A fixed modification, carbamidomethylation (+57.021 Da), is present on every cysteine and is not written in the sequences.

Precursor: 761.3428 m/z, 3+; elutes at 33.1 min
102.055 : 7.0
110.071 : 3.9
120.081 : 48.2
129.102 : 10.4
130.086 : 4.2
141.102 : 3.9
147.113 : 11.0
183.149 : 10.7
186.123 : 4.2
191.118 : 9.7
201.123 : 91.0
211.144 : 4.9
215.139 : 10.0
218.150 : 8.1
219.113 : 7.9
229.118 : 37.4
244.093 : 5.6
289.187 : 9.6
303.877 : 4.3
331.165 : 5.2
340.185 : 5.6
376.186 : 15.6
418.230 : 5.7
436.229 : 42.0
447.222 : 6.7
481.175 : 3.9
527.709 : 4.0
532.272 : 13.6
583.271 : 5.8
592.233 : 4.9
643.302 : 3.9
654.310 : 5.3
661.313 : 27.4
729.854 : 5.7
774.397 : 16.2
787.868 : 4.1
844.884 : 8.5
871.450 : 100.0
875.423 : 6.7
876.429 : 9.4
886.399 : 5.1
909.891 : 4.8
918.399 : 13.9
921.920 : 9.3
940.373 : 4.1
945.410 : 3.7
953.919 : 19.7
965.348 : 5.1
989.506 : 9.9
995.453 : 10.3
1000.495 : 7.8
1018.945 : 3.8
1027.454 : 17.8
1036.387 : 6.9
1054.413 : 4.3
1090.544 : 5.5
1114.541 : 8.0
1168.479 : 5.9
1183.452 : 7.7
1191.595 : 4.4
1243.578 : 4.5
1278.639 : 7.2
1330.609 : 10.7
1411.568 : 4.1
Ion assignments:
ion	m/z
y1	147.113
y2	218.150
y3	289.187
y4	418.230
y5	532.272
y6	661.313
y7	774.397
y8	871.450
y8++	436.229
y9	1000.495
y10	1114.541
y11	1243.578
y12	1330.609
y13++	729.854
y15++	844.884
y16++	918.399
y17++	953.919
y18++	1027.454
b2	229.118
b3	376.186
b4	447.222
b10	1168.479
b12	1411.568
y1-H2O	129.102
y1-NH3	130.086
y6-H2O	643.302
y16-CH4SO++	886.399
y16-NH3++	909.891
y17-CH4SO++	921.920
y17-NH3++	945.410
y18-CH4SO++	995.453
y18-NH3++	1018.945
a2	201.123
internal PI-CO	183.149
internal FA-CO	191.118
internal PI	211.144
internal FA	219.113
internal EN	244.093
internal EPI	340.185
internal FAM[Oxidation]D	481.175
internal PIENE	583.271
internal PIENEA	654.310
E immonium	102.055
F immonium	120.081
Putative peptide: DIFAM[Oxidation]DDKSENEPIENEAAK [high, 99%]
Mods: oxidation on M5; Calculated mass: 2281.0056 Da; Precursor error: +0.4 ppm; Cleavages seen: 17 of 19; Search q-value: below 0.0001; Order not fixed by the main ion series: D1-I2

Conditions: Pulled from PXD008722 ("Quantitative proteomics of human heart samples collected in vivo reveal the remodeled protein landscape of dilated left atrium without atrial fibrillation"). Sample: Homo sapiens. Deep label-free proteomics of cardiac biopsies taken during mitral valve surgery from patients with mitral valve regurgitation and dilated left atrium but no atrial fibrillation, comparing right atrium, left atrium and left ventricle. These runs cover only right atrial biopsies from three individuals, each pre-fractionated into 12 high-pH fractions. The digestion used trypsin. Instrument and fragmentation method: Q Exactive, HCD.